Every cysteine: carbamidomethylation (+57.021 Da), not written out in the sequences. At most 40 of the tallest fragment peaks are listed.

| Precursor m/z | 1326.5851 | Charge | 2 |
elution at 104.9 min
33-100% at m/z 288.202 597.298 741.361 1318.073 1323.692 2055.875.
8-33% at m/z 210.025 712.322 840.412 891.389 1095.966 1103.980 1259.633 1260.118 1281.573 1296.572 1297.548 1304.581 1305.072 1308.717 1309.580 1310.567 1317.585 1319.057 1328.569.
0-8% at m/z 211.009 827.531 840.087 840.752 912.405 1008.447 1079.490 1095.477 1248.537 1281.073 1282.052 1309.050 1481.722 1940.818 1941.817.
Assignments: 597.298 -> y5 | 712.322 -> y6 | 891.389 -> y15^2+ | 912.405 -> y8 | 1008.447 -> b9 | 1079.490 -> b10 | 1095.477 -> y19-NH3^2+ | 1103.980 -> y19^2+ | 1309.580 -> y11-H2O | 1310.567 -> y11-NH3 | 1317.585 -> prec-H2O^2+ | 1318.073 -> prec-NH3^2+ | 1940.818 -> b17 | 1941.817 -> b17 isotope | 2055.875 -> b18
Rank 1: SWTAPQAEHAMDCVRAEDAYTSR
Confidence: 0.90
Modifications: only the fixed ones; Chemical formula: C110H166N34O39S2; Monoisotopic mass: 2651.1493 Da; Precursor error: +2.4 ppm; Measured neutral mass: 2651.156 Da

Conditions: The study's record names Homo sapiens and Mus musculus. The peptides result from digestion with trypsin. The peptides were measured on Q Exactive.